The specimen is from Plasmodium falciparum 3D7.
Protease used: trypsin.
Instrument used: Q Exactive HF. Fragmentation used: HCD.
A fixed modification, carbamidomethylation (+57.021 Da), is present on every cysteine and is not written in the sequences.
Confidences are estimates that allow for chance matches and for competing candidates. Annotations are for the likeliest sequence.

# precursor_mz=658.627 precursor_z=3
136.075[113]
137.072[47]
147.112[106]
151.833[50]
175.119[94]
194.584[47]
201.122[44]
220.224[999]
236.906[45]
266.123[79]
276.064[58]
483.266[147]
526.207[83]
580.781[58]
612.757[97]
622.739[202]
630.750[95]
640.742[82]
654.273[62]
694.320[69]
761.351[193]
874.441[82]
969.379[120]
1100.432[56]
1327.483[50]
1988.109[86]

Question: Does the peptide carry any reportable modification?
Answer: Nope.

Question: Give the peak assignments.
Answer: y1 +K 147.112, y4 +HQA 483.266, y6 +YD 761.351, y7 +L 874.441, b2 +CD 276.064, b4 +IH 526.207, b8 969.379, b9 +M 1100.432, y2-NH3 201.122, Y immonium 136.075

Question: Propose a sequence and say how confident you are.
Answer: CDIHQSNNMLYDHQAK (confidence 0.99)

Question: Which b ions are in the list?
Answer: b2, b4, b8 and b9.

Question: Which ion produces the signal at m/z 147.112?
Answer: That's y1 at m/z 147.112, in other words the last residue (K), charge 1+.

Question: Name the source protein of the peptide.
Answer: Uncharacterized protein (PF3D7_0922800, C0H552), residues 2096 to 2111.